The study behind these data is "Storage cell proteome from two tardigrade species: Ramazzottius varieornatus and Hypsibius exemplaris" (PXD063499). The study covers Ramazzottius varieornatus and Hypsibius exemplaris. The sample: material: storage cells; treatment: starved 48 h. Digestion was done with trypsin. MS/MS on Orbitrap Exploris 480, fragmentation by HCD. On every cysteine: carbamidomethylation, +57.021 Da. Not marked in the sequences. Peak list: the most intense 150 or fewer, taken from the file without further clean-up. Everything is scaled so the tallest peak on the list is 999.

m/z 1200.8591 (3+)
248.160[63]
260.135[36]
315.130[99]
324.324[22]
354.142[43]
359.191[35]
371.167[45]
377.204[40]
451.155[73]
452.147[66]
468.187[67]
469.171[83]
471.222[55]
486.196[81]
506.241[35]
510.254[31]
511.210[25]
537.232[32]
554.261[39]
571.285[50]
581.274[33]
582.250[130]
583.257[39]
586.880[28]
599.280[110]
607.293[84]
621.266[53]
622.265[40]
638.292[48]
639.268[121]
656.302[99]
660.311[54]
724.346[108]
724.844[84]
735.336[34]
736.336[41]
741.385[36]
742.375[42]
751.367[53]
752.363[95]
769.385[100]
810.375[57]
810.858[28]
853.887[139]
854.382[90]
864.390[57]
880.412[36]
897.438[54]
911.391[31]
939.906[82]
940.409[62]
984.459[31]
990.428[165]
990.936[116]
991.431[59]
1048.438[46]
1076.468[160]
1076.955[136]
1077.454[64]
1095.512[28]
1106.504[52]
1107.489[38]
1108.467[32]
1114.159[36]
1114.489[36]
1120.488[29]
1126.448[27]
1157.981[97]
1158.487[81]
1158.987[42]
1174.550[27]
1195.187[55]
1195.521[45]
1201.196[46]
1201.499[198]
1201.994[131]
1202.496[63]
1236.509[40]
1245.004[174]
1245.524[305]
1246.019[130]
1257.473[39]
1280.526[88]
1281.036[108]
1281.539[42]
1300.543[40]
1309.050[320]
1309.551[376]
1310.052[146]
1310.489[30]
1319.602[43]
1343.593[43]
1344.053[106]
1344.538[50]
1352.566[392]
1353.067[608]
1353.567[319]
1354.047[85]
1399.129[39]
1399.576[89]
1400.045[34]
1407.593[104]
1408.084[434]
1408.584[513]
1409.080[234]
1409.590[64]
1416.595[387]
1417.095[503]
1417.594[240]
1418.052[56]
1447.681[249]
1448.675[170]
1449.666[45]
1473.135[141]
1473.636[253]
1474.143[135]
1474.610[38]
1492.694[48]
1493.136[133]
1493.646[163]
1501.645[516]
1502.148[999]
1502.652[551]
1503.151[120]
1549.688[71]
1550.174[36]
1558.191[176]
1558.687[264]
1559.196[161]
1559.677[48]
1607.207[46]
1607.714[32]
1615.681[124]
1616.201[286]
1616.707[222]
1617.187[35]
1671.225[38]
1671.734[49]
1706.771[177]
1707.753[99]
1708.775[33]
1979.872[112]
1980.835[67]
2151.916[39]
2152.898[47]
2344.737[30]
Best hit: GNAQDLGIQSGASSYGDTGDSGDGAGRGGQGAETEETK (prob. 0.99)
Modifications: none
Elemental formula: C141H222N46O65
Error: +2.1 ppm
Explained intensity: 80%
Backbone bonds with an ion: 25 of 37
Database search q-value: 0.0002
Protein match: Uncharacterized protein (RvY_18232, A0A1D1W6Q1)
Location: 13-50
Marked peaks: y2 (248.160) | internal-AQD (315.130) | b4-NH3 (354.142) | y3-H2O (359.191) | b4 (371.167) | y3 (377.204) | b5-H2O (468.187) | b5-NH3 (469.171) | b5 (486.196) | y4 (506.241) | a6 (571.285) | b6-H2O (581.274) | b6-NH3 (582.250) | b6-NH3 isotope (583.257) | b6 (599.280) | y5 (607.293) | b7-H2O (638.292) | b7-NH3 (639.268) | b7 (656.302) | y13²⁺ (660.311) | y15²⁺ (724.346) | y15²⁺ isotope (724.844) | y6 (736.336) | a8 (741.385) | b8-H2O (751.367) | b8-NH3 (752.363) | b8 (769.385) | y17²⁺ (810.375) | y18²⁺ (853.887) | y18²⁺ isotope (854.382) | y8 (864.390) | b9-NH3 (880.412) | b9 (897.438) | y19²⁺ (911.391) | y20²⁺ (939.906) | y20²⁺ isotope (940.409) | b10 (984.459) | y21²⁺ (990.428) | y21²⁺ isotope (990.936) | y21²⁺ 2nd isotope (991.431) | y23²⁺ (1076.468) | b12-NH3 (1095.512) | y11 (1106.504) | y24²⁺ (1157.981) | y24²⁺ isotope (1158.487) | y24²⁺ 2nd isotope (1158.987) | precursor-NH3³⁺ (1195.187) | precursor-NH3³⁺ isotope (1195.521) | y26-NH3²⁺ (1236.509) | y26²⁺ (1245.004) | y27²⁺ (1280.526) | y27²⁺ isotope (1281.036) | y27²⁺ 2nd isotope (1281.539) | y28-NH3²⁺ (1300.543) | y28²⁺ (1309.050) | y28²⁺ isotope (1309.551) | y28²⁺ 2nd isotope (1310.052) | y13 (1319.602) | y29-NH3²⁺ (1344.053) | y29²⁺ (1352.566) | y29²⁺ isotope (1353.067) | y29²⁺ 2nd isotope (1353.567) | y30-H2O²⁺ (1407.593) | y30-NH3²⁺ (1408.084) | y30-NH3²⁺ isotope (1408.584) | y30-NH3²⁺ 2nd isotope (1409.080) | y30-NH3²⁺ 3rd isotope (1409.590) | y30²⁺ (1416.595) | y30²⁺ isotope (1417.095) | y30²⁺ 2nd isotope (1417.594) | y15 (1447.681) | y15 isotope (1448.675) | y15 2nd isotope (1449.666) | y31²⁺ (1473.135) | y31²⁺ isotope (1473.636) | y31²⁺ 2nd isotope (1474.143) | y32-NH3²⁺ (1493.136) | y32-NH3²⁺ isotope (1493.646) | y32²⁺ (1501.645) | y32²⁺ isotope (1502.148) | y32²⁺ 2nd isotope (1502.652) | y32²⁺ 3rd isotope (1503.151) | y33-NH3²⁺ (1549.688) | y33²⁺ (1558.191) | y33²⁺ isotope (1558.687) | y33²⁺ 2nd isotope (1559.196) | y34-NH3²⁺ (1607.207) | y34-NH3²⁺ isotope (1607.714) | y34²⁺ (1615.681) | y35-NH3²⁺ (1671.225) | y35-NH3²⁺ isotope (1671.734) | y18 (1706.771) | y21 (1979.872) | y23 (2151.916)